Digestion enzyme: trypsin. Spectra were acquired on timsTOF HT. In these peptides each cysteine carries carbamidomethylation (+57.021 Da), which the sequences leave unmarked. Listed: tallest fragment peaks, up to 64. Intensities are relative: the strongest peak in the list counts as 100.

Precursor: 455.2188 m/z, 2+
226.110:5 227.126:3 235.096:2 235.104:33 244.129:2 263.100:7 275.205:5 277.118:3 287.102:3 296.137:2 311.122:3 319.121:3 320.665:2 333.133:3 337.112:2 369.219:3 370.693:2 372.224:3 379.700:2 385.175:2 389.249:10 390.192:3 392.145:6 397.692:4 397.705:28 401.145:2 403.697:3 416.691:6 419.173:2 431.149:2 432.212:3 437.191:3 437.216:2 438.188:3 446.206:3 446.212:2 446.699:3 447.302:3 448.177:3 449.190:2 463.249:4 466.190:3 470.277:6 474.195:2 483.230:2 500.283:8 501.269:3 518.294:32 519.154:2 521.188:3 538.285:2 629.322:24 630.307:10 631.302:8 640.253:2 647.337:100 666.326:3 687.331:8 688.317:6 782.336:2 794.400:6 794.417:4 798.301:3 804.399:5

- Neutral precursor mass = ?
  Neutral mass = 2 × (m/z − 1.00728) = 908.423 Da.

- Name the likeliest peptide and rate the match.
  DFEENKK (confidence 0.99)

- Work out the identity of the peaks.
  a2 235.104; b2 263.100; y2 275.205; internal FE 277.118; y3-NH3 372.224; y3 389.249; b3 392.145; y6++ 397.705; parent-H2O++ 446.212; parent-NH3++ 446.699; y4-H2O 500.283; y4-NH3 501.269; y4 518.294; b4 521.188; y5-H2O 629.322; y5-NH3 630.307; y5 647.337; y6 794.400

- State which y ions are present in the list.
  y2, y3, y4, y5 and y6.

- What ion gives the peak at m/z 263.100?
  The peak at m/z 263.100 is b2: the first 2 residues (DF), charge 1+.